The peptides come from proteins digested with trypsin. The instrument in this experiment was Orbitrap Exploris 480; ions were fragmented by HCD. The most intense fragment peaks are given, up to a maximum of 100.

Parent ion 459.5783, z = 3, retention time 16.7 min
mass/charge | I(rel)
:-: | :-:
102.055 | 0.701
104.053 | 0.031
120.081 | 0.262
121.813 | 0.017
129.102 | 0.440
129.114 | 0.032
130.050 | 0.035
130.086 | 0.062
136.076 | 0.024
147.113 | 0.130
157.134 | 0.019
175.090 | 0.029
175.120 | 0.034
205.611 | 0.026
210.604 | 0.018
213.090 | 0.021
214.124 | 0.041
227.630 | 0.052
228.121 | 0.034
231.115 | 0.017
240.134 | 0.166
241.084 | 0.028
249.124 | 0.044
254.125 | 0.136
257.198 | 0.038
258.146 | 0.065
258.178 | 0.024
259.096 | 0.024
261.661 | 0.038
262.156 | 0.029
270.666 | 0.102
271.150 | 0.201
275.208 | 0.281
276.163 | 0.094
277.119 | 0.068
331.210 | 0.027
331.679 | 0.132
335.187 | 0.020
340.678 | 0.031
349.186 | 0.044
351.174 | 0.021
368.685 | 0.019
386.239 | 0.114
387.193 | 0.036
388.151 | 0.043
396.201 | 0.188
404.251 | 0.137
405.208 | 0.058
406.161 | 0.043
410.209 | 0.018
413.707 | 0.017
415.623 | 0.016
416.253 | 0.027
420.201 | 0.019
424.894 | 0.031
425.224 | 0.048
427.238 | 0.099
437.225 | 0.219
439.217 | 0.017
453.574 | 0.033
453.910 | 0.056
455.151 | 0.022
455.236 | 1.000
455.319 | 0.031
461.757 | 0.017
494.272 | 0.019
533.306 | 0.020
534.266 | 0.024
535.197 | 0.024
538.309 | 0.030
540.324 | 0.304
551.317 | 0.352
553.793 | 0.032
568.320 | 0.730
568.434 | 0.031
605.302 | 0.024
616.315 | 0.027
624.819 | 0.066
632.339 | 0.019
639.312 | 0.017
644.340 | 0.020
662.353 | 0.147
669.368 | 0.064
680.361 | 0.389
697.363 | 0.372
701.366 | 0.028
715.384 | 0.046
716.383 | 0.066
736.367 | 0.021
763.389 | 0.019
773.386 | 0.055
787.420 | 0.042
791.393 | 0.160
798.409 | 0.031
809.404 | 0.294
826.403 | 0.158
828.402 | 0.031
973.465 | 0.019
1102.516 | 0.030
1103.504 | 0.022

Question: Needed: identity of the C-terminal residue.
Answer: K (lysine).

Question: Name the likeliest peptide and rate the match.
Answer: NRPSLEEFEKK
Match probability: 0.99
Could also be: none

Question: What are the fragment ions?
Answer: 102.055 [Imm-E]; 120.081 [Imm-F]; 129.102 [y1-H2O]; 129.114 [Imm-R]; 130.086 [y1-NH3]; 147.113 [y1]; 228.121 [b4^2]; 240.134 [internal EK-H2O]; 249.124 [internal EF-CO]; 254.125 [b2-NH3]; 257.198 [y2-H2O]; 258.146 [internal EK]; 258.178 [y2-NH3]; 271.150 [b2]; 275.208 [y2]; 276.163 [y4^2]; 277.119 [internal EF]; 331.679 [y5-H2O^2]; 349.186 [b6^2]; 351.174 [b3-NH3]; 386.239 [y3-H2O]; 388.151 [internal EEF-H2O]; 396.201 [y6-H2O^2]; 404.251 [y3]; 405.208 [y6^2]; 406.161 [internal EEF]; 413.707 [b7^2]; 427.238 [a4]; 437.225 [b4-H2O]; 453.574 [precursor-H2O^3]; 455.236 [b4]; 533.306 [y4-H2O]; 540.324 [a5]; 551.317 [y4]; 553.793 [y9^2]; 568.320 [b5]; 662.353 [y5-H2O]; 669.368 [a6]; 680.361 [y5]; 697.363 [b6]; 791.393 [y6-H2O]; 798.409 [a7]; 809.404 [y6]; 826.403 [b7]; 973.465 [b8]; 1102.516 [b9]

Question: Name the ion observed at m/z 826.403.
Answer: m/z 826.403 represents b7, namely the first 7 residues (NRPSLEE), charge 1+.

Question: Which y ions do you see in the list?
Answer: y1, y2, y3, y4, y5, y6 and y9.

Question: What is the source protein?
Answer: beta-N-acetylhexosaminidase (Amuc_1032, B2UQX3), residues 457 to 467.

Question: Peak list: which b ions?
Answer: b2, b4, b5, b6, b7, b8 and b9.